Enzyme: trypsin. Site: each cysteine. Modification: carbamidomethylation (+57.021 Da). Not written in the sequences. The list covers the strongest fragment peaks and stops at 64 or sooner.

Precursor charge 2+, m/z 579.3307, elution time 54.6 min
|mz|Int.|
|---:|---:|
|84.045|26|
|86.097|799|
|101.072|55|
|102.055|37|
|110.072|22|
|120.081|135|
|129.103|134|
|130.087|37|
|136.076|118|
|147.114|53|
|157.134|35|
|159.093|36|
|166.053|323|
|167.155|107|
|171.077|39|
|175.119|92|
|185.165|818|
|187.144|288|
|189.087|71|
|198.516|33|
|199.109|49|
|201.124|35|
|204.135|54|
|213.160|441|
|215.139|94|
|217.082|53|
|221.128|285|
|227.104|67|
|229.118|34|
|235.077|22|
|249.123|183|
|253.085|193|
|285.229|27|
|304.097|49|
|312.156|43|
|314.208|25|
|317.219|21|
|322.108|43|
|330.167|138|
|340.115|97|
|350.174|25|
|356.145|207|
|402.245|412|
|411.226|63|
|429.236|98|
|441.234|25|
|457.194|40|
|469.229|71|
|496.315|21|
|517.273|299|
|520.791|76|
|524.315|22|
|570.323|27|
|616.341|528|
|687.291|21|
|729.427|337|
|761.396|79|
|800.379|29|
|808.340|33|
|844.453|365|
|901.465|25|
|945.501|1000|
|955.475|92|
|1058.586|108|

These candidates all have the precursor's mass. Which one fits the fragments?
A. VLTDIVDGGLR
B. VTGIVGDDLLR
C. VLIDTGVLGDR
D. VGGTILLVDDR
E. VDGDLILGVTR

Answer: A

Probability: 0.99
Fragment annotation:
945.50: y9
185.17: a2
86.10: imm. L/I
616.34: y6
213.16: b2
402.25: y4
844.45: y8
729.43: y7
517.27: y5
187.14: int LT-CO
330.17: int LTD
1058.59: y10
429.24: b4
215.14: int LT
175.12: y1
520.79: y10-H2O 2+
189.09: int TD-CO
411.23: b4-H2O
217.08: int TD
312.16: int LTD-H2O
201.12: int DI-CO
229.12: int DI
570.32: precursor-H2O 2+
314.21: b3